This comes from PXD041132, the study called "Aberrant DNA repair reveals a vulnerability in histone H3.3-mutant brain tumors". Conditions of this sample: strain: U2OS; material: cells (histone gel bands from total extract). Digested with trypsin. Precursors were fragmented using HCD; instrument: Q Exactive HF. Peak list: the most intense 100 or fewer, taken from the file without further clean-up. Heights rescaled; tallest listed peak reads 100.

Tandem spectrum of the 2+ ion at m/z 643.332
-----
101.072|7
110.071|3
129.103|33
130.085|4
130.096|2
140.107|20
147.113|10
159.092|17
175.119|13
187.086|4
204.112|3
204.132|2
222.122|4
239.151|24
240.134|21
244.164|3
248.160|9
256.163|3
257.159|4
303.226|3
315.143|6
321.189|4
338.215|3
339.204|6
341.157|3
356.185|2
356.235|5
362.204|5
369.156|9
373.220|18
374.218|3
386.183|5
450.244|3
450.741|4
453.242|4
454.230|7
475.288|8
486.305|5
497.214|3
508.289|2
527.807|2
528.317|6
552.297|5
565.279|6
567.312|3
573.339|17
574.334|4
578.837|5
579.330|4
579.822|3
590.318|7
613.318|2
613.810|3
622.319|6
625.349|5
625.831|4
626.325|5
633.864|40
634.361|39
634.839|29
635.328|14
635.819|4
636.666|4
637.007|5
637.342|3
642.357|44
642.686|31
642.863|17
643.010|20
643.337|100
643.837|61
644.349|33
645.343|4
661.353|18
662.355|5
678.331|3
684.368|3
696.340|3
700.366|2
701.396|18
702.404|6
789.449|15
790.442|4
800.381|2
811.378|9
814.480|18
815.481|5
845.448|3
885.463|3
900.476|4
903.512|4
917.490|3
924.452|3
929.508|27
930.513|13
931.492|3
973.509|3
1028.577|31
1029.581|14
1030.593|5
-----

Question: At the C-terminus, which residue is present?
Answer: The residue is lysine (K).

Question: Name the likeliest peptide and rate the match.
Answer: [-17.0265]-QAWQKADINTK (high)

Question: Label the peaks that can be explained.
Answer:
147.11 y1+
248.16 y2+
362.20 y3+
475.29 y4+
590.32 y5+
661.35 y6+
789.45 y7+
552.30 y9++
369.16 b3+
497.21 b4+
696.34 b6+
811.38 b7+
924.45 b8+
129.10 y1-H2O+
130.09 y1-NH3+
900.48 y8-NH3+
450.74 y8-NH3++
678.33 b6-H2O+
341.16 a3+
386.18 int(AWQ)
101.07 imm(Q)
159.09 imm(W)
662.36 y6+ isotope
Probably mixed in: QKVDLQSLPTR (2+, m/z 642.87): y1+ 175.12, b2+ 257.16, y3+ 373.22, y4+ 486.31, y5+ 573.34, y6+ 701.40, y7+ 814.48, y8+ 929.51, y9+ 1028.58